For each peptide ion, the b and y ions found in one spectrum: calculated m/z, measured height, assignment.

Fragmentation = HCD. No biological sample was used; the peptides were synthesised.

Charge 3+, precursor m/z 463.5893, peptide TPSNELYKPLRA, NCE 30
- 199.1077;10 b2
- 228.6501;13 y4 2+
- 246.1561;2 y2
- 292.6976;5 y5 2+
- 359.2401;3 y3
- 374.2292;3 y6 2+
- 400.1827;3 b4
- 430.7713;7 y7 2+
- 456.2929;98 y4
- 495.2926;5 y8 2+
- 529.2253;5 b5
- 552.3140;18 y9 2+
- 584.3879;22 y5
- 595.8300;100 y10 2+
- 642.3093;5 b6
- 644.3564;62 y11 2+
- 747.4512;23 y6
- 860.5353;8 y7
- 989.5778;3 y8

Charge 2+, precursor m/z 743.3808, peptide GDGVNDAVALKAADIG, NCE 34
- 173.0557;26 b2
- 189.1234;23 y2
- 230.0771;100 b3
- 304.1503;2 y3
- 329.1456;25 b4
- 375.1874;2 y4
- 443.1885;4 b5
- 446.2245;2 y5
- 558.2155;8 b6
- 574.3195;58 y6
- 629.2526;9 b7
- 687.4036;25 y7
- 728.3210;8 b8
- 758.4407;43 y8
- 799.3581;4 b9
- 857.5091;19 y9
- 912.4421;4 b10
- 928.5462;10 y10
- 1043.5731;7 y11
- 1111.5742;6 b12
- 1157.6161;13 y12
- 1182.6113;6 b13
- 1297.6383;17 b14

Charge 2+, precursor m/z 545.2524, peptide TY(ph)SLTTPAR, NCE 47
- 175.1190;100 y1
- 246.1561;5 y2
- 343.2088;40 y3
- 345.0846;54 b2
- 432.1166;20 b3
- 444.2565;13 y4
- 545.3042;27 y5
- 658.3882;9 y6
- 745.4203;28 y7

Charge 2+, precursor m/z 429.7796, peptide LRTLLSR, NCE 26
- 175.1190;50 y1
- 262.1510;9 y2
- 270.1924;20 b2
- 342.7238;2 b6 2+
- 371.2401;5 b3
- 373.2376;11 y6 2+
- 375.2350;14 y3
- 484.3242;15 b4
- 488.3191;18 y4
- 589.3668;100 y5
- 597.4083;45 b5
- 684.4403;43 b6

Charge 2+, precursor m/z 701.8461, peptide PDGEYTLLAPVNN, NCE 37
- 133.0608;100 y1
- 213.0870;22 b2
- 247.1037;99 y2
- 270.1085;35 b3
- 346.1721;16 y3
- 399.1510;63 b4
- 443.2249;67 y4
- 514.2620;26 y5
- 562.2144;15 b5
- 663.2620;25 b6
- 776.3461;19 b7

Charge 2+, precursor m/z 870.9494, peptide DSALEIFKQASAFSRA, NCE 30
- 203.0663;5 b2
- 274.1034;45 b3
- 333.1881;10 y3
- 387.1874;41 b4
- 480.2565;10 y4
- 483.2618;8 y9 2+
- 516.2300;73 b5
- 551.2936;11 y5
- 552.2902;2 b10 2+
- 556.7960;11 y10 2+
- 613.3380;11 y11 2+
- 629.3141;24 b6
- 638.3256;29 y6
- 677.8593;16 y12 2+
- 709.3628;46 y7
- 734.4014;21 y13 2+
- 748.3750;3 b14 2+
- 769.9199;13 y14 2+
- 776.3825;7 b7
- 813.4359;25 y15 2+
- 826.4255;6 b15 2+
- 837.4213;82 y8
- 965.5163;65 y9
- 1032.5360;8 b9
- 1103.5731;4 b10
- 1112.5847;100 y10
- 1225.6688;45 y11
- 1354.7114;38 y12
- 1467.7954;6 y13

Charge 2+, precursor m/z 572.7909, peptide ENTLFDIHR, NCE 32
- 175.1190;28 y1
- 244.0928;20 b2
- 312.1779;17 y2
- 344.1823;6 y5 2+
- 345.1405;20 b3
- 400.7243;5 y6 2+
- 425.2619;37 y3
- 451.2481;4 y7 2+
- 508.2696;3 y8 2+
- 540.2889;47 y4
- 687.3573;100 y5
- 800.4413;36 y6
- 901.4890;28 y7
- 1015.5320;2 y8

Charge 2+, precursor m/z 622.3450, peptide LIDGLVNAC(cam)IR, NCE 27
- 175.1190;6 y1
- 227.1754;27 b2
- 288.2030;3 y2
- 342.2024;10 b3
- 399.2238;23 b4
- 448.2337;7 y3
- 509.2609;2 y9 2+
- 512.3079;7 b5
- 519.2708;10 y4
- 565.8030;3 y10 2+
- 611.3763;3 b6
- 633.3137;47 y5
- 732.3821;57 y6
- 845.4662;7 y7
- 902.4877;26 y8
- 1017.5146;100 y9
- 1130.5986;4 y10

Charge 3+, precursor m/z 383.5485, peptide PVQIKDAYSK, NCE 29
- 147.1128;80 y1
- 197.1284;51 b2
- 199.1077;12 y3 2+
- 234.1448;61 y2
- 325.1870;100 b3
- 341.2001;10 b6 2+
- 356.1872;3 y6 2+
- 397.2082;29 y3
- 438.2711;13 b4
- 468.2453;99 y4
- 476.7585;10 y8 2+
- 526.2928;35 y9 2+
- 583.2722;73 y5
- 711.3672;31 y6
- 824.4512;45 y7

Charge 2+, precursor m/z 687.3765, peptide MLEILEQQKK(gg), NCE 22
- 245.1318;40 b2
- 261.1557;36 y1
- 374.1744;87 b3
- 389.2507;19 y2
- 444.2509;4 y6 2+
- 487.2585;59 b4
- 500.7929;5 y7 2+
- 517.3093;21 y3
- 565.3142;56 y8 2+
- 600.3425;32 b5
- 621.8563;15 y9 2+
- 645.3679;39 y4
- 729.3851;21 b6
- 774.4105;89 y5
- 857.4437;13 b7
- 887.4945;100 y6
- 985.5023;13 b8
- 1000.5786;49 y7
- 1113.5973;15 b9
- 1129.6212;37 y8

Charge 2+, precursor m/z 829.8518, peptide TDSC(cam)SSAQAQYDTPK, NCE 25
- 147.1128;4 y1
- 217.0819;28 b2
- 244.1656;65 y2
- 304.1139;19 b3
- 345.2133;37 y3
- 460.2402;25 y4
- 464.1446;18 b4
- 551.1766;15 b5
- 623.3035;57 y5
- 638.2086;8 b6
- 678.2985;20 y12 2+
- 709.2457;15 b7
- 721.8145;44 y13 2+
- 751.3621;47 y6
- 779.3279;4 y14 2+
- 822.3992;100 y7
- 837.3043;20 b8
- 908.3414;14 b9
- 950.4578;80 y8
- 1021.4949;70 y9
- 1036.4000;15 b10
- 1108.5270;82 y10
- 1195.5590;89 y11
- 1199.4634;8 b11
- 1314.4902;6 b12
- 1355.5896;15 y12
- 1415.5380;12 b13
- 1442.6216;13 y13

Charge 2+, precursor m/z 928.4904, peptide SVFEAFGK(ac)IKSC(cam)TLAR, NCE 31
- 175.1190;22 y1
- 187.1077;14 b2
- 246.1561;3 y2
- 334.1761;28 b3
- 463.2187;15 b4
- 534.2559;11 b5
- 588.3319;26 y10 2+
- 620.3185;10 y5
- 661.8661;33 y11 2+
- 681.3243;5 b6
- 697.3846;30 y12 2+
- 707.3505;39 y6
- 761.9059;15 y13 2+
- 835.4454;100 y7
- 908.4512;4 b8
- 948.5295;40 y8
- 1118.6350;16 y9
- 1175.6565;78 y10
- 1322.7250;47 y11
- 1393.7621;32 y12
- 1522.8046;19 y13